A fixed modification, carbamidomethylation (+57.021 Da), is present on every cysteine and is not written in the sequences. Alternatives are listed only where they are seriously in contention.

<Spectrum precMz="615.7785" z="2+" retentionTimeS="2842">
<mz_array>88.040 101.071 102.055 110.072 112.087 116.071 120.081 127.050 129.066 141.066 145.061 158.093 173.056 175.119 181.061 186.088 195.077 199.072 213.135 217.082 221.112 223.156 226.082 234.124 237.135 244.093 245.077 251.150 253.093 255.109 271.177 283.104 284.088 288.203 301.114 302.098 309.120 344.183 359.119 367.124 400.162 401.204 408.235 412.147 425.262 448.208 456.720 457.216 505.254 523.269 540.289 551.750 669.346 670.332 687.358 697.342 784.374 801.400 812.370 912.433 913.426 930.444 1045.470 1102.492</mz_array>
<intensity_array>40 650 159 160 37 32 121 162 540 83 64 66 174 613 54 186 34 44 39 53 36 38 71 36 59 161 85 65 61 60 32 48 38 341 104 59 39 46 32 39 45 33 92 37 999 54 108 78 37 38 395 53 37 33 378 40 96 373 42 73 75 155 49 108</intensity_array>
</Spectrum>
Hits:
#1 GAGDENFDHLR: 99%
PTMs: none
Elemental formula: C51H75N17O19
Monoisotopic mass: 1229.5425 Da
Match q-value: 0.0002
Measured neutral mass: 1229.542 Da
Matched peaks:
  88.040 imm(D)
  101.071 a2
  102.055 imm(E)
  110.072 imm(H)
  112.087 imm(R-NH3)
  120.081 imm(F)
  129.066 b2
  145.061 internal-GD-CO
  158.093 a3
  173.056 internal-GD
  175.119 y1
  186.088 b3
  217.082 internal-DE-CO
  223.156 internal-HL-CO
  226.082 internal-EN-H2O
  244.093 internal-EN
  245.077 internal-DE
  251.150 internal-HL
  253.093 internal-DH
  271.177 y2-NH3
  283.104 b4-H2O
  284.088 internal-GDE-H2O
  288.203 y2
  301.114 b4
  302.098 internal-GDE
  344.183 y5++
  359.119 internal-DEN
  400.162 internal-FDH
  401.204 y6++
  408.235 y3-NH3
  412.147 b5-H2O
  425.262 y3
  456.720 y7-H2O++
  457.216 y7-NH3++
  540.289 y4
  551.750 y9++
  669.346 y5-H2O
  670.332 y5-NH3
  687.358 y5
  784.374 y6-NH3
  801.400 y6
  912.433 y7-H2O
  930.444 y7
  1045.470 y8
  1102.492 y9

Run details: Origin (species): Staphylococcus aureus. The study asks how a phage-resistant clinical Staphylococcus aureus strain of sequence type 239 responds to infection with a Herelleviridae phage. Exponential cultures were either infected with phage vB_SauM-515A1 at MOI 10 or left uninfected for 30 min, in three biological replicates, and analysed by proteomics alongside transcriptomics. Recorded for this sample: strain: SA191REV (sequence type 239); material: cells; medium: LB. Digestion enzyme: trypsin. MS instrument: Q Exactive HF.